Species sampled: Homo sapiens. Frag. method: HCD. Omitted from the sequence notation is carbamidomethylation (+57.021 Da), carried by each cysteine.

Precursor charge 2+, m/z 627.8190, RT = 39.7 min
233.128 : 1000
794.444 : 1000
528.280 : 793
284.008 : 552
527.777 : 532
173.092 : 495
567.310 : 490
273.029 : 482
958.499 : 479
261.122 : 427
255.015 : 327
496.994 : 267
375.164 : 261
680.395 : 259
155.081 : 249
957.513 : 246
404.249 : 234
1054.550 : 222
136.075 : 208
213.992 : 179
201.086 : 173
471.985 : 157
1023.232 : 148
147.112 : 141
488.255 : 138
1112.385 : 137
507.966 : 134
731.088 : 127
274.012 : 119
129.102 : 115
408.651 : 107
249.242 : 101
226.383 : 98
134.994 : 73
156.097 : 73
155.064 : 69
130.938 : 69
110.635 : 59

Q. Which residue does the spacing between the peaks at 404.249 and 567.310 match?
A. Between the peaks lies a gap of 163.061, matching tyrosine (Y), for which the residue mass is 163.063.

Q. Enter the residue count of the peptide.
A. Its length is 11 residues.

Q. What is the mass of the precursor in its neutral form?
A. Neutral mass: 1253.623 Da; formula: (m/z − 1.00728) × 2.

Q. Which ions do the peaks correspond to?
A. y1 +K = 147.112; y4 +GSL = 404.249; y5 +Y = 567.310; y6 +L = 680.395; y7 +N = 794.444; y8 +Y = 957.513; y9 +P = 1054.550; y9^2+ = 527.777; b2 +AE = 201.086; y1-H2O = 129.102; a2 = 173.092; int PYN = 375.164; imm(Y) = 136.075

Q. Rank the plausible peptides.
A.
  AEPYNLYGSLK - 0.99

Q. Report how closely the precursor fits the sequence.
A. Since the calculated m/z is 627.8219, the error works out to -4.6 ppm.

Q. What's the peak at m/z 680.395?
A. m/z 680.395 is identified as y6, representing the last 6 residues (LYGSLK), charge 1+.

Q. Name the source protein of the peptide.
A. Phosphatidylinositol 3-kinase regulatory subunit beta (PIK3R2, O00459), residues 680 to 690.

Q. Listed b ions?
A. b2.